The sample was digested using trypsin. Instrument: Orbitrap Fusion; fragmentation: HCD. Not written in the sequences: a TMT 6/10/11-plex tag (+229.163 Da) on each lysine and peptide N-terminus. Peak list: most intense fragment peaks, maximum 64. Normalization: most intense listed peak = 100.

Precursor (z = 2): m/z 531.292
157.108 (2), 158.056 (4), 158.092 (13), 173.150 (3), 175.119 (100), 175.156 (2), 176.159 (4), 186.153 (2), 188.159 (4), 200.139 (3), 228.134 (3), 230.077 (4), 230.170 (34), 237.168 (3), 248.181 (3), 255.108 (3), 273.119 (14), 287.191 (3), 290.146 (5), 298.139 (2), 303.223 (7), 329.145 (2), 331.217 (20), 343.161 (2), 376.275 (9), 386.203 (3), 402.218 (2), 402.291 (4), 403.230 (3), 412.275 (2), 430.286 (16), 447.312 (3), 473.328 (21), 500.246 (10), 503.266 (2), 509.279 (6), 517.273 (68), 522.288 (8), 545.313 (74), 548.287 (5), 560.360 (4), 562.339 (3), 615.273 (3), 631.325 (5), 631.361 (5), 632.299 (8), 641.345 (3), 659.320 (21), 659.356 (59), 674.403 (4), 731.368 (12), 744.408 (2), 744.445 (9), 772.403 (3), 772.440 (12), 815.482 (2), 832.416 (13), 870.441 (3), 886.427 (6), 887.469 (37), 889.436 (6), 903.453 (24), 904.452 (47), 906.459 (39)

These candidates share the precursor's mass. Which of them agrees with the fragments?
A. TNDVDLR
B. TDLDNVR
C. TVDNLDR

C: TVDNLDR. Matched b and y fragment ions: 6 for A, 5 for B and 12 for C.

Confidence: 99%
Fragment assignments: 175.12 is y1+; 290.15 is y2+; 403.23 is y3+; 517.27 is y4+; 632.30 is y5+; 731.37 is y6+; 331.22 is b1+; 430.29 is b2+; 545.31 is b3+; 659.36 is b4+; 772.44 is b5+; 887.47 is b6+; 157.11 is y1-H2O+; 158.09 is y1-NH3+; 273.12 is y2-NH3+; 386.20 is y3-NH3+; 500.25 is y4-NH3+; 615.27 is y5-NH3+; 412.28 is b2-H2O+; 641.35 is b4-H2O+; 870.44 is b6-NH3+; 303.22 is a1+; 402.29 is a2+; 631.36 is a4+; 744.45 is a5+; 522.29 is parent-H2O++; 200.14 is internal NL-CO; 228.13 is internal NL; 230.08 is internal DN; 329.15 is internal VDN; 343.16 is internal DNL; 230.17 is whole tag